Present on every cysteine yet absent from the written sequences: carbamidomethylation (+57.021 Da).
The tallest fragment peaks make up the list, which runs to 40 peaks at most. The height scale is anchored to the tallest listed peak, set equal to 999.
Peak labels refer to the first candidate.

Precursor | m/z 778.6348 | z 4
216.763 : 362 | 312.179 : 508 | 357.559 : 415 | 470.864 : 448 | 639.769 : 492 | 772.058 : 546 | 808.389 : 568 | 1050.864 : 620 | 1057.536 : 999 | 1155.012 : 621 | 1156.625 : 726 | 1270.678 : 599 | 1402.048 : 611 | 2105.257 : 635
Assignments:
  312.179 y2+
  808.389 b7+
  1057.536 y9+
  1156.625 y10+
Candidates, best first:
- HIDNQISQESVDSM(+15.99)IEIVNANFSLVHR, probability 0.60
- something else, probability 0.40

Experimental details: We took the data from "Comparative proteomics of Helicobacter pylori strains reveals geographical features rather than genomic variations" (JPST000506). Digestion of the proteins employed trypsin.